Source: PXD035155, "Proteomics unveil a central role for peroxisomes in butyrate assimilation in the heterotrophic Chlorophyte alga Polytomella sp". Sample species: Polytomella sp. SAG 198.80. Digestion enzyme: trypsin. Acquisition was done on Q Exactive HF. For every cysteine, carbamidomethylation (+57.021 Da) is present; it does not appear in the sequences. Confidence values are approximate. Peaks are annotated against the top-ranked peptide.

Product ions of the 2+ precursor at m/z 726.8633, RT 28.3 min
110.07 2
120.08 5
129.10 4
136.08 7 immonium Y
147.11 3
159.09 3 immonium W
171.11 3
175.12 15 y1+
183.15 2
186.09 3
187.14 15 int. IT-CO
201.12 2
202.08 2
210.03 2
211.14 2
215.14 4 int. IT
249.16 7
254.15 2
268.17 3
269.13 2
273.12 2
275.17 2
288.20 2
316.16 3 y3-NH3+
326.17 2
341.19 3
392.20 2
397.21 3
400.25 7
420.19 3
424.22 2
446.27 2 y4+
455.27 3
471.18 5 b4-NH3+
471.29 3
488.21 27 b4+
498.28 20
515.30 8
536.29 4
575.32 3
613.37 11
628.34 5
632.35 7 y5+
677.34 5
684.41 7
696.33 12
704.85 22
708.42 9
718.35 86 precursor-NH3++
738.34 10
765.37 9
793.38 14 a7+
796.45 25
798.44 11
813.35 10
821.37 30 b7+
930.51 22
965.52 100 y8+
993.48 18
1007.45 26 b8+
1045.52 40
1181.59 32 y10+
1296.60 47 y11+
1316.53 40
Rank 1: RDTDGYIWITGR
Confidence: confident, 99%
PTMs: none
Elemental formula: C64H97N19O20
Calculated mass: 1451.7157 Da
Cleavages seen: 6 of 11
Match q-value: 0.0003
From protein: Acetyl-coenzyme A synthetase (PPAR00522_LOCUS11893, A0A6U0VSC6)
Location: 526-537